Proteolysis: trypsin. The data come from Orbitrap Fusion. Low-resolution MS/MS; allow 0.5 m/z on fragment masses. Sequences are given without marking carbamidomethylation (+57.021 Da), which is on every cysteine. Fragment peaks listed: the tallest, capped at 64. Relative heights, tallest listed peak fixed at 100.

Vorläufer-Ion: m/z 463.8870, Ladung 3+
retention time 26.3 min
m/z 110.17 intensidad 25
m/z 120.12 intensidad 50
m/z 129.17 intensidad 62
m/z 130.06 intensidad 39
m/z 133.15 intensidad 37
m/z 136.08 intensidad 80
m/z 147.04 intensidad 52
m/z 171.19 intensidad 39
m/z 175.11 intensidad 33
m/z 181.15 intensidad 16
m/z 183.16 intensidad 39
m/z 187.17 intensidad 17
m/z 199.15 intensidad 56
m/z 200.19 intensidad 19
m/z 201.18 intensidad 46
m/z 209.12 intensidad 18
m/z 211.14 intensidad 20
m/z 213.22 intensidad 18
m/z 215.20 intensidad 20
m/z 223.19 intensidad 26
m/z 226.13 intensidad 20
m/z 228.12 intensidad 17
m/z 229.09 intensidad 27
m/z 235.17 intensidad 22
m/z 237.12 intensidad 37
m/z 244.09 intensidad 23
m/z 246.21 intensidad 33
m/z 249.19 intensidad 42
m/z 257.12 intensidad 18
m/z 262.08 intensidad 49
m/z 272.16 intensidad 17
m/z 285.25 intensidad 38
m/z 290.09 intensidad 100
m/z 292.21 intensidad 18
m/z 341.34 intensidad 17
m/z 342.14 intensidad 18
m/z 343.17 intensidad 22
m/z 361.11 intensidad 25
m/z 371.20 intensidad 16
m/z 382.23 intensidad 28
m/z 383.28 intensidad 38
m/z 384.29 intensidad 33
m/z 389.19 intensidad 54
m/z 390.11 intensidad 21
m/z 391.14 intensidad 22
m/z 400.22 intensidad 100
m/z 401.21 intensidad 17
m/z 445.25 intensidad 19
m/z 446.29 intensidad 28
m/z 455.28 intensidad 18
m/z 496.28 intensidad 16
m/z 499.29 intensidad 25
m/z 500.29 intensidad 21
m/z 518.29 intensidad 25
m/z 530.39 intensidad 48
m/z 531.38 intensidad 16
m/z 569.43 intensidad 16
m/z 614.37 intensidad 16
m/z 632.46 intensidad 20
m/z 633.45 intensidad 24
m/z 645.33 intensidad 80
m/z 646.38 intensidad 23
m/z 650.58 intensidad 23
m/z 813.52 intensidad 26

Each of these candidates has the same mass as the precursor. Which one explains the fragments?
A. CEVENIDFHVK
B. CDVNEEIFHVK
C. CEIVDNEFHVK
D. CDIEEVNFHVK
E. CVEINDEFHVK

A, CEVENIDFHVK.

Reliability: 0.99
Matched peaks: 110.17 [imm(H)]; 120.12 [imm(F)]; 129.17 [y1-H2O]; 133.15 [a1]; 147.04 [y1]; 246.21 [y2]; 262.08 [a2]; 290.09 [b2]; 361.11 [a3]; 383.28 [y3]; 389.19 [b3]; 518.29 [b4]; 530.39 [y4]; 531.38 [y4 isotope]; 645.33 [y5]; 646.38 [y5 isotope]